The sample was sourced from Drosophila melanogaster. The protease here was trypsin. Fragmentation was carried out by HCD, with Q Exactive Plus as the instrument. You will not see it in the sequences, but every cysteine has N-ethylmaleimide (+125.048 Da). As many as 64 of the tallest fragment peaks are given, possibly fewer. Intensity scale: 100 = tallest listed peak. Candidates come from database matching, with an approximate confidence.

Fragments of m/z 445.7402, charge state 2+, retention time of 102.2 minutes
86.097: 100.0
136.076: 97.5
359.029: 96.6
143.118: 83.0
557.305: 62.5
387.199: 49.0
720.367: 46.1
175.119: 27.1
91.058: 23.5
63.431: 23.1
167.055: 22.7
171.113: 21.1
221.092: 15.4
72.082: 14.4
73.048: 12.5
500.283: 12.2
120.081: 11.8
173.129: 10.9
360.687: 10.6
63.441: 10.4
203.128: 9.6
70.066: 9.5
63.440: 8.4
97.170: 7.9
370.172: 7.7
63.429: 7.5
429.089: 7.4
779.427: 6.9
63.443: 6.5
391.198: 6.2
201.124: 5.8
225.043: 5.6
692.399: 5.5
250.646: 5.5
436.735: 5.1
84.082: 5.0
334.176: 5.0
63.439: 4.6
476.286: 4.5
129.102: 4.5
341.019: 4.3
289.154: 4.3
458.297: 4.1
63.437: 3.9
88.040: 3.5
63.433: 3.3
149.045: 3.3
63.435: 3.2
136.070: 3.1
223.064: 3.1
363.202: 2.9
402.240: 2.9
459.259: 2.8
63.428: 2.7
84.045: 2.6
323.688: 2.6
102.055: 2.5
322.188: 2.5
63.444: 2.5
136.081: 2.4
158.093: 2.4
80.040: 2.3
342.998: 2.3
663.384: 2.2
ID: GLYGLPDR [99%]
PTMs: none
Monoisotopic mass: 889.4658 Da
Error: +0.1 ppm
Cleavages seen: 5 of 7
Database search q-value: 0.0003
Order not shown by the fragments: G1-L2, P6-D7
Fragment ions: 70.066 -> Imm-P, 86.097 -> Imm-L/I, 88.040 -> Imm-D, 136.076 -> Imm-Y, 143.118 -> a2, 158.093 -> y1-NH3, 171.113 -> b2, 175.119 -> y1, 221.092 -> internal YG, 250.646 -> y4^2, 334.176 -> b3, 360.687 -> y6^2, 363.202 -> a4, 370.172 -> y3-NH3, 387.199 -> y3, 391.198 -> b4, 436.735 -> prec-H2O^2, 500.283 -> y4, 557.305 -> y5, 720.367 -> y6